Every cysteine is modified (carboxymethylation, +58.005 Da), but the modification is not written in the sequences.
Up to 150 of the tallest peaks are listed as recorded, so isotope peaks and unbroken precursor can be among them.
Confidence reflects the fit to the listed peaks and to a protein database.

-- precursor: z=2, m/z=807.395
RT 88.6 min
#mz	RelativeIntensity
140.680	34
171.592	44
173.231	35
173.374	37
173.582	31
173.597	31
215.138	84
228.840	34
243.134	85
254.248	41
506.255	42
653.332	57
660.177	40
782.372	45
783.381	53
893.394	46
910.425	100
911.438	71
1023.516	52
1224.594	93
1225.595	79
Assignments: y6 = 506.255, y7 = 653.332, y8 = 782.372, y9 = 910.425, y10 = 1023.516, y12 = 1224.594, b2 = 243.134, y9-NH3 = 893.394, a2 = 215.138, y12 M+1 = 1225.595
Possible identities:
1. ELFSNLQEFAGSSGK (very high, 99%)
Chemical formula: C71H108N18O25
Calculated mass: 1612.7733 Da
Share of listed intensity explained: 60%
Bond coverage: 7 of 14
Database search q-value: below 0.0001
Measured neutral mass: 1612.775 Da
Residues the ladder does not order: E1-L2, S4-N5, A10-K15

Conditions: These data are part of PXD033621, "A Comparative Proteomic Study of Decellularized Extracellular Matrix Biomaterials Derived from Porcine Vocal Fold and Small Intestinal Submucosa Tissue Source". Taxonomy: Sus scrofa. Proteins were cut into peptides with trypsin. The mass spectrometer used for acquisition was Orbitrap Fusion.